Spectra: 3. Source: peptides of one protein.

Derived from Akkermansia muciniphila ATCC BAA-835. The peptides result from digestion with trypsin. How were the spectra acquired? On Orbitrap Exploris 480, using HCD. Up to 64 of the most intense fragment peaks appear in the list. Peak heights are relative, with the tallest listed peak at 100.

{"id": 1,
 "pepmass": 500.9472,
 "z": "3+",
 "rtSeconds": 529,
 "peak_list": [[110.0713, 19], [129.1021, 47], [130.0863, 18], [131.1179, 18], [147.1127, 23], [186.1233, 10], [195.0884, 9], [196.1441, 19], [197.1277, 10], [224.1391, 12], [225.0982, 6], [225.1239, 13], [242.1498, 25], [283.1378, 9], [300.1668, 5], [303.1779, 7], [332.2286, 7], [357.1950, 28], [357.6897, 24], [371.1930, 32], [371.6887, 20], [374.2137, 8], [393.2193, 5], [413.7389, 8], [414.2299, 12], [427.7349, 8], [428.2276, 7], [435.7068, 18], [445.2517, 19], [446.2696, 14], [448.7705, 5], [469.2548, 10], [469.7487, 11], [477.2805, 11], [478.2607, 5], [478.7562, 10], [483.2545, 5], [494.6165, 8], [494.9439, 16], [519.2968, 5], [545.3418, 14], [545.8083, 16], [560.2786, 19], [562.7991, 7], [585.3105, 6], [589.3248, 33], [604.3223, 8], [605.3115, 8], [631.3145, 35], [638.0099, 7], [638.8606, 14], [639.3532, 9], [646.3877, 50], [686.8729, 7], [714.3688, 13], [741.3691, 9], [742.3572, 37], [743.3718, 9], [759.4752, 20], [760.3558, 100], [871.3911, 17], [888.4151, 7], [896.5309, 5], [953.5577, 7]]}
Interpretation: [-17.0265]-QLVSHGHITVNGKK
Probability correct: 99%
Identified fragments: y1 +K = 147.1127, y3 +GK = 332.2286, y4 +N = 446.2696, y5 +V = 545.3418, y6 +T = 646.3877, y7 +I = 759.4752, y8 +H = 896.5309, y8++ = 448.7705, y9 +G = 953.5577, y9++ = 477.2805, y10++ +H = 545.8083, y11++ +S = 589.3248, y12++ +V = 638.8606, b2 +[-17.0265]-QL = 225.1239, b6 = 605.3115, b7 +H = 742.3572, b7++ = 371.6887, b8++ +I = 428.2276, b9++ +T = 478.7562, b11++ +VN = 585.3105, y1-H2O = 129.1021, y1-NH3 = 130.0863, b4-H2O = 393.2193, b9-H2O++ = 469.7487, a2 = 197.1277, a7 = 714.3688, parent-H2O+++ = 494.9439, int. NGK = 300.1668, imm H = 110.0713
Probable second peptide in the scan: LQEADAAGAR (2+), giving b2 = 242.1498, y3 = 303.1779, b3 = 371.1930, y4 = 374.2137, y5 = 445.2517, y6 = 560.2786, y7 = 631.3145, y8 = 760.3558, y9 = 888.4151

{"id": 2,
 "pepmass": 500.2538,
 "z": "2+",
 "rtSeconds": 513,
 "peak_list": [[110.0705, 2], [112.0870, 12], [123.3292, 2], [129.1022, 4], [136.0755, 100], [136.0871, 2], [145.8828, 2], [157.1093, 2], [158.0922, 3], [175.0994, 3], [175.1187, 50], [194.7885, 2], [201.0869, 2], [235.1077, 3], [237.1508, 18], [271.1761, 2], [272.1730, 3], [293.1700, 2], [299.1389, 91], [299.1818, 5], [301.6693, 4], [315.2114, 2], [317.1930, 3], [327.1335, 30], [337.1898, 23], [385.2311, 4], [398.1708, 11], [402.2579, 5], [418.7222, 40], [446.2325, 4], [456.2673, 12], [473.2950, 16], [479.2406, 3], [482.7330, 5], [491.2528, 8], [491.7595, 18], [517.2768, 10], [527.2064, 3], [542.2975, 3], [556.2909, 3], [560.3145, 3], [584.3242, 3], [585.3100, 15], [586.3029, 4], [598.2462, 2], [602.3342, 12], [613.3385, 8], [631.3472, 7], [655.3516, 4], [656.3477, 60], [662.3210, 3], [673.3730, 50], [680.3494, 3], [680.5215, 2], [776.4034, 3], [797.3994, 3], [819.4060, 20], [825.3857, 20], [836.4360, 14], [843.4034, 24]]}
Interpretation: YYAEAARR
Probability correct: 99%
Identified fragments: y1 +R = 175.1187, y3 +AR = 402.2579, y4 +A = 473.2950, y4++ = 237.1508, y5 +E = 602.3342, y5++ = 301.6693, y6 +A = 673.3730, y6++ = 337.1898, y7 +Y = 836.4360, y7++ = 418.7222, b2 +YY = 327.1335, b3 +A = 398.1708, b4 +E = 527.2064, b5 +A = 598.2462, b7 +AR = 825.3857, y1-H2O = 157.1093, y1-NH3 = 158.0922, y3-NH3 = 385.2311, y4-NH3 = 456.2673, y5-H2O = 584.3242, y5-NH3 = 585.3100, y6-NH3 = 656.3477, y7-NH3 = 819.4060, a2 = 299.1389, parent-H2O++ = 491.2528, int. AE = 201.0869, int. YA = 235.1077, int. AAR = 299.1818, imm R-NH3 = 112.0870, imm Y = 136.0755

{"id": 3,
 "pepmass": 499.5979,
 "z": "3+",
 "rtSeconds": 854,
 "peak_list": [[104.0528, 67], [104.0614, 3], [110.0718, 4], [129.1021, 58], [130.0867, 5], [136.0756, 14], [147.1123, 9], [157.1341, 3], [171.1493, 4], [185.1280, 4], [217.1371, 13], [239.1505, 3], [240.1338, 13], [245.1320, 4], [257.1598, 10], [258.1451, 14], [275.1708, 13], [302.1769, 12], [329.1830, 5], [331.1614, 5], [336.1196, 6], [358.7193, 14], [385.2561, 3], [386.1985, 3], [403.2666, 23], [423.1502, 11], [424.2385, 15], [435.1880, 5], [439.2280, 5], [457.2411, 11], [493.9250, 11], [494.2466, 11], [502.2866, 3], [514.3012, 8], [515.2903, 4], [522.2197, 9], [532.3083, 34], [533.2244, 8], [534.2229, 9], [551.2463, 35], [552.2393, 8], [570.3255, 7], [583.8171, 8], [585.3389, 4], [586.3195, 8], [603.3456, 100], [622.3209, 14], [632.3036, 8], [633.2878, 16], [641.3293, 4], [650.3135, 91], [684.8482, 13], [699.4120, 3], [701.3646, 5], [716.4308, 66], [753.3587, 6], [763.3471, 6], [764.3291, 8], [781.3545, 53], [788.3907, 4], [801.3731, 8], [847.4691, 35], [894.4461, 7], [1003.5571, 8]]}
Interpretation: KSDYGVMLAEKQK
Probability correct: 99%
Identified fragments: y1 +K = 147.1123, y2 +Q = 275.1708, y3 +K = 403.2666, y4 +E = 532.3083, y5 +A = 603.3456, y5++ = 302.1769, y6 +L = 716.4308, y6++ = 358.7193, y7 +M = 847.4691, y7++ = 424.2385, y9 +GV = 1003.5571, y9++ = 502.2866, y10++ +Y = 583.8171, y11++ +D = 641.3293, y12++ +S = 684.8482, b3 +KSD = 331.1614, b5 +YG = 551.2463, b6 +V = 650.3135, b7 +M = 781.3545, b8 +L = 894.4461, y1-H2O = 129.1021, y1-NH3 = 130.0867, y2-H2O = 257.1598, y2-NH3 = 258.1451, y3-H2O = 385.2561, y4-H2O = 514.3012, y5-H2O = 585.3389, y5-NH3 = 586.3195, b5-NH3 = 534.2229, b6-H2O = 632.3036, b6-NH3 = 633.2878, b7-H2O = 763.3471, b7-NH3 = 764.3291, a6 = 622.3209, a7 = 753.3587, parent-NH3+++ = 493.9250, int. LA-CO = 157.1341, int. LA = 185.1280, int. ML-CO = 217.1371, int. ML = 245.1320, int. AEK = 329.1830, int. DYG = 336.1196, int. SDYG = 423.1502, int. DYGV = 435.1880, int. AEKQ = 457.2411, imm M = 104.0528, imm Y = 136.0756

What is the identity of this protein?
Small ribosomal subunit protein uS4 (rpsD, B2UNG3).

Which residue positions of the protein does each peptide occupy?
KSDYGVMLAEKQK (45-57), YYAEAARR (72-79), QLVSHGHITVNGKK (113-126).

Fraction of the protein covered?
Coverage 17% (35/203 residues).